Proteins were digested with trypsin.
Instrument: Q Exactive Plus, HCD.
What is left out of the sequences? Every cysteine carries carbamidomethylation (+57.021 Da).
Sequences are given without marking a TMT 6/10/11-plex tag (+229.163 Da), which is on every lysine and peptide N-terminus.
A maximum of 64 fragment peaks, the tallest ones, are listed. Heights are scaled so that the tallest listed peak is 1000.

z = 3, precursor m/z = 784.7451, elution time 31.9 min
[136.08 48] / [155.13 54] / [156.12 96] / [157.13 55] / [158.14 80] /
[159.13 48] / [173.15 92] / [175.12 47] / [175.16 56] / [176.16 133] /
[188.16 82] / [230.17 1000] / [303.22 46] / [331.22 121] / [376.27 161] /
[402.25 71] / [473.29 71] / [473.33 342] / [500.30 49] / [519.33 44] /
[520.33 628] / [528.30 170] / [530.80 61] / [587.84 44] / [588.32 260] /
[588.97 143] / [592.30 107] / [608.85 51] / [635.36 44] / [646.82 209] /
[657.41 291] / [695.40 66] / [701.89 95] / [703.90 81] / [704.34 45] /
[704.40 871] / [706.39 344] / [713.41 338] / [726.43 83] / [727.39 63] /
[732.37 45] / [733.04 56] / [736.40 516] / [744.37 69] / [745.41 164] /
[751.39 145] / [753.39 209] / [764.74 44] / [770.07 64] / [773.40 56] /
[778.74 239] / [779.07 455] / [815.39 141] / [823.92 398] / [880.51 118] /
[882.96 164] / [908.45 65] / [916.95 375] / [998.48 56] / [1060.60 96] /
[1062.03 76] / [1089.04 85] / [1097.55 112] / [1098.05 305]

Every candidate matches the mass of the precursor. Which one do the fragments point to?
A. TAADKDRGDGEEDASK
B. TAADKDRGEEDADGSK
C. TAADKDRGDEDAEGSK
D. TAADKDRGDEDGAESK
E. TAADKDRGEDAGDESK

The answer is TAADKDRGEEDADGSK, option B. Number of matched b and y ions: 11 for A, 16 for B, 13 for C, 11 for D and 12 for E.

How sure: firm
Fragment ions:
230.17 whole tag
520.33 y3
779.07 p-NH3+++
823.92 b11++
916.95 b13++
706.39 y5
588.32 b4
778.74 p-H2O+++
646.82 y10++
882.96 y12++
376.27 y1
331.22 b1
1060.60 b6
701.89 b9++
402.25 b2
473.29 b3
908.45 b13-NH3++
530.80 b6++
608.85 b7++
303.22 a1
635.36 y4